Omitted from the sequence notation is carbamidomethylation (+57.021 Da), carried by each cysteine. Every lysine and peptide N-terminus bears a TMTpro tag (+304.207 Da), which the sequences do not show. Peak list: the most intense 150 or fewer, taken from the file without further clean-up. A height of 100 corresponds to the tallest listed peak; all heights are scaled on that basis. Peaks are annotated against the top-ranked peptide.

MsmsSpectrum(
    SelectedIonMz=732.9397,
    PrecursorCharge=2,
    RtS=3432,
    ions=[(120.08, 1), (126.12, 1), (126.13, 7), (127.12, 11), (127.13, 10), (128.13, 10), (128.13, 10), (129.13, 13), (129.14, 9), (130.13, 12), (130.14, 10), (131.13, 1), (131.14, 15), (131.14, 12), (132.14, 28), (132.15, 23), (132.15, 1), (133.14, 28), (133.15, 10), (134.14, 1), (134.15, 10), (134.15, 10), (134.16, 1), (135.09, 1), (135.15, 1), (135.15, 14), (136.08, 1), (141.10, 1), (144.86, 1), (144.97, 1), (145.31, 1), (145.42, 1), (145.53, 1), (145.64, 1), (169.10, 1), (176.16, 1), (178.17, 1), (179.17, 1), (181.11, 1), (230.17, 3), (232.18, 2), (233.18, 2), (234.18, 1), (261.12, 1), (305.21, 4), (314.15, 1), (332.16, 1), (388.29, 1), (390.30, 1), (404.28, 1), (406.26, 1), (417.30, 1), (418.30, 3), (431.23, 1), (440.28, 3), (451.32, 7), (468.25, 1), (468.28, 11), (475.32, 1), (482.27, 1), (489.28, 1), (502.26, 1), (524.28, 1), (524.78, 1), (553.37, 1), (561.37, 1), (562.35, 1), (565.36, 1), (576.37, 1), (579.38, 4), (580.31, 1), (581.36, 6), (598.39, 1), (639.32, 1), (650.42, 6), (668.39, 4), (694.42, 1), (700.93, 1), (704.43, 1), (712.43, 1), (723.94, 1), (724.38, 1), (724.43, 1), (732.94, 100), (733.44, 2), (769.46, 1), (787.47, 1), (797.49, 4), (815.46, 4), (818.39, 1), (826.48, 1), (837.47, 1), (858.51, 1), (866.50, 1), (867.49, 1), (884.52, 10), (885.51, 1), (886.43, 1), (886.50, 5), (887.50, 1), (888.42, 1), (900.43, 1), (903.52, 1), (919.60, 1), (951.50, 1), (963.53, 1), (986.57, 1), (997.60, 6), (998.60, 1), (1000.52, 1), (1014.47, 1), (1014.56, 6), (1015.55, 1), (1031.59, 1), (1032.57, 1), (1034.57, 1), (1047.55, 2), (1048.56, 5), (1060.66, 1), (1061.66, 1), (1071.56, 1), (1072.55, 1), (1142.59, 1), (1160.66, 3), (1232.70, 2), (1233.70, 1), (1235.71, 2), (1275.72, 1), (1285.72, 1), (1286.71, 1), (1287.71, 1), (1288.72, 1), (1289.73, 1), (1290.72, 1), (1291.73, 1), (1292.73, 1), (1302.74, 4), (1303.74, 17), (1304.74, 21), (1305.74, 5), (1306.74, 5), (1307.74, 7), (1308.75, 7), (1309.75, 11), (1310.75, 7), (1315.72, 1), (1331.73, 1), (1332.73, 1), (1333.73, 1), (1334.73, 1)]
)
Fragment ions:
732.94	p^2
132.14	tag reporter
133.14	tag reporter
132.15	tag reporter
131.14	tag reporter
135.15	tag reporter
129.13	tag reporter
131.14	tag reporter
130.13	tag reporter
468.28	b1
127.12	tag reporter
130.14	tag reporter
128.13	tag reporter
134.15	tag reporter
127.13	tag reporter
133.15	tag reporter
134.15	tag reporter
884.52	y5
128.13	tag reporter
129.14	tag reporter
451.32	y1
126.13	tag reporter
581.36	b2
997.60	y6
650.42	y3
1014.56	b6
886.50	b5
305.21	whole tag
579.38	y2
668.39	b3
815.46	b4
797.49	y4
440.28	a1
733.44	p^2 M+1
724.43	p-NH3^2
787.47	a4
553.37	a2
986.57	a6
136.08	Imm-Y
723.94	p-H2O^2
562.35	y2-NH3
885.51	y5 M+1
561.37	y2-H2O
858.51	a5
126.12	tag reporter
134.16	tag reporter
134.14	tag reporter
866.50	y5-H2O
131.13	tag reporter
867.49	y5-NH3
135.15	tag reporter
998.60	y6 M+1
887.50	b5 M+1
120.08	Imm-F
132.15	tag reporter
Proposed peptides: {"YISFAQK": 0.99}
Theoretical neutral mass: 1463.8633 Da; Mass error: +1.0 ppm; Share of listed intensity explained: 74%

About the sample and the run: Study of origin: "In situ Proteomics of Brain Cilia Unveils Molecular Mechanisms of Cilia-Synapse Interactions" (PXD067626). This sample is of Mus musculus origin. Experimental condition: extract: streptavidin-enriched biotinylated proteins; fraction: fraction 10. The digest was prepared with trypsin. The peptide ions were fragmented by HCD.